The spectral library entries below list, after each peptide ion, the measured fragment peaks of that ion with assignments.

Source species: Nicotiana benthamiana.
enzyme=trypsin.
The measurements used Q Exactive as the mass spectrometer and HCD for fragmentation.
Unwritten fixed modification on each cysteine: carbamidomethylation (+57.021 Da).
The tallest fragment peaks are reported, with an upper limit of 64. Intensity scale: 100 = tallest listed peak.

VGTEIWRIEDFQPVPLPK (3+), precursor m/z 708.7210
(157.097,14.3) "b2"
(159.091,12.9) "immonium W"
(169.133,21.2) "internal PV-CO"
(173.128,11.3)
(175.118,18.6)
(183.149,14.3) "internal PL-CO"
(197.128,21.4) "internal PV"
(199.180,13.7)
(201.123,12.8)
(211.144,9.8) "internal PL"
(213.086,10.3) "internal TE-H2O"
(226.154,17.7) "y2-H2O"
(228.134,12.3)
(231.097,16.6) "internal TE"
(240.133,8.9) "b3-H2O"
(244.165,100.0) "y2"
(272.077,14.7)
(294.180,9.1) "internal PVP"
(356.191,26.0)
(369.175,13.7) "b4-H2O"
(387.186,9.9) "b4"
(407.266,15.9) "internal PVPL"
(454.302,82.0) "y4"
(485.282,21.7)
(586.329,50.0)
(600.304,9.9) "b10^2+"
(614.324,15.9)
(650.421,94.8) "y6"
(689.371,16.4)
(699.384,11.8)
(700.353,11.2)
(703.385,9.4)
(710.354,10.5)
(711.377,27.7)
(714.388,23.2)
(761.460,14.3) "y7-NH3"
(776.405,31.7)
(812.944,27.2) "y13^2+"
(813.444,51.2) "y13^2+ isotope"
(847.436,34.0)
(864.435,9.7)
(869.488,26.6) "y14^2+"
(918.472,17.2)
(925.543,13.2) "y8"
(926.559,12.1)
(930.438,12.0)
(934.003,9.0) "y15^2+"
(934.509,15.7) "y15^2+ isotope"
(975.469,14.6)
(984.536,13.7) "y16^2+"
(985.517,14.8)
(1004.527,13.8) "y17-NH3^2+"
(1013.041,39.9) "y17^2+"
(1040.576,9.0) "y9"
(1043.516,18.5)
(1088.558,13.1)
(1100.531,15.1)
(1171.594,10.4)
(1199.605,31.0) "b10"
(1217.560,11.6)
(1346.671,18.1) "b11"
(1375.659,10.6)
(1474.733,11.4) "b12"
(1571.776,10.9) "b13"
Confidence in the match: 99%

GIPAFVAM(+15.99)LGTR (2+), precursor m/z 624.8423
(157.133,3.8)
(169.097,89.5) "internal PA"
(171.113,8.9) "b2"
(173.128,19.7)
(175.119,18.1) "y1"
(177.102,3.6)
(183.149,3.5) "internal IP-CO"
(185.129,3.5)
(185.165,5.8)
(186.123,3.4)
(187.108,4.6)
(187.144,8.9)
(189.087,4.3)
(197.129,7.7)
(201.123,12.6)
(204.134,3.7)
(211.144,14.1) "internal IP"
(217.082,5.4)
(219.113,4.2) "internal AF"
(219.149,9.5) "internal FV-CO"
(229.118,3.9)
(247.144,4.3) "internal FV"
(268.165,8.6) "b3"
(272.139,4.9)
(288.171,3.5)
(310.213,10.2)
(316.128,34.8)
(316.165,58.2) "internal PAF"
(333.188,16.1) "y3"
(339.201,5.1) "b4"
(373.186,4.6)
(382.208,5.1) "y7^2+"
(387.239,16.7)
(415.236,14.1) "internal PAFV"
(446.274,13.8) "y4"
(455.746,6.7) "y8^2+"
(458.277,6.8) "a5"
(486.271,7.5) "b5"
(507.790,14.8) "y10-CH4SO^2+"
(529.310,10.3) "y5-CH4SO"
(539.790,64.5) "y10^2+"
(587.326,3.9) "y11-H2O^2+"
(593.309,21.6) "y5"
(600.346,38.4) "y6-CH4SO"
(633.303,4.0) "internal PAFVAM(+15.99)"
(664.344,82.4) "y6"
(699.413,32.1) "y7-CH4SO"
(704.374,4.2)
(734.393,7.1)
(735.397,9.1)
(763.412,59.9) "y7"
(818.451,4.0)
(846.482,49.8) "y8-CH4SO"
(864.493,3.4)
(910.480,100.0) "y8"
(917.517,24.6) "y9-CH4SO"
(936.536,3.8)
(963.527,7.7)
(970.593,3.7)
(981.517,49.1) "y9"
(1014.574,26.0) "y10-CH4SO"
(1047.572,5.8)
(1078.569,25.9) "y10"
(1080.561,3.5)
Confidence in the match: 99%

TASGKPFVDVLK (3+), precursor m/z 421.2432
(156.102,5.9)
(173.092,15.2) "b2"
(175.119,10.4)
(183.113,11.9)
(186.124,24.5)
(199.181,26.0)
(200.140,5.3)
(201.124,76.9)
(209.104,10.6)
(210.025,6.6)
(217.134,4.0)
(223.156,5.3)
(226.119,4.9)
(227.176,5.7)
(228.135,5.9)
(229.119,10.0)
(235.144,5.7)
(242.137,5.7)
(245.128,10.1)
(251.151,5.6)
(255.145,3.5) "internal SGK-H2O"
(260.197,9.5) "y2"
(262.152,3.4)
(273.156,6.5) "internal SGK"
(289.163,3.4)
(322.188,4.0)
(324.130,17.4)
(327.168,3.5)
(344.196,7.9) "internal PFV"
(356.192,7.1)
(359.266,6.4) "y3"
(367.208,3.5)
(386.213,15.5)
(409.222,14.2)
(437.214,27.5)
(459.224,23.4) "internal PFVD"
(465.257,4.4)
(466.241,5.8)
(474.292,9.1) "y4"
(483.268,100.0)
(490.262,4.8)
(502.300,9.4)
(509.275,3.9)
(516.785,6.6)
(522.307,4.4)
(530.298,5.3)
(545.321,6.9) "y10^2+"
(550.299,11.2)
(558.294,17.3) "internal PFVDV"
(573.361,8.8) "y5"
(580.258,9.9)
(580.830,3.3)
(596.356,19.0)
(615.383,31.4)
(665.327,3.6)
(671.375,6.8) "internal PFVDVL"
(689.389,3.3)
(720.431,5.3) "y6"
(728.465,12.8)
(731.377,5.1)
(799.472,4.7) "y7-H2O"
(817.484,78.7) "y7"
(830.445,3.3)
(901.475,4.0)
Confidence in the match: 99%

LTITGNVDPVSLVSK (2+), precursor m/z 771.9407
(169.133,10.9)
(171.112,15.8)
(173.128,19.6)
(175.119,17.3)
(185.164,17.7)
(187.143,25.1) "a2"
(197.128,23.7) "b2-H2O"
(201.124,14.3)
(211.144,11.4)
(213.087,10.1)
(213.160,14.2)
(214.155,8.7)
(215.138,47.6) "b2"
(228.134,8.8)
(234.145,11.3) "y2"
(300.156,13.3)
(310.211,15.9) "b3-H2O"
(329.181,7.9)
(343.233,100.0)
(357.249,10.5)
(376.152,8.3)
(412.217,12.2)
(444.281,21.8)
(515.321,9.3) "y5-H2O"
(533.331,13.6) "y5"
(608.338,9.6) "y12^2+"
(620.344,10.2)
(633.294,18.2)
(671.356,14.1)
(685.423,10.6)
(691.382,14.0)
(701.389,8.6)
(728.429,8.0)
(729.453,52.5) "y7"
(732.359,14.3)
(754.448,27.2)
(800.389,11.5)
(844.478,37.1) "y8"
(847.415,9.2)
(873.496,9.1)
(874.515,11.9)
(884.449,19.8)
(890.433,9.5)
(891.437,10.1)
(899.457,11.2)
(919.532,18.1)
(920.521,9.1)
(943.553,15.7) "y9"
(971.574,13.1)
(1020.536,8.0)
(1021.579,12.5)
(1031.513,14.4)
(1057.588,13.0) "y10"
(1076.584,8.8)
(1077.594,21.9)
(1078.596,23.7)
(1102.557,9.1)
(1114.607,42.6) "y11"
(1145.578,13.5)
(1215.655,46.7) "y12"
(1241.663,10.9)
(1314.721,17.2)
(1328.738,9.9) "y13"
(1428.728,7.9)
Confidence in the match: 99%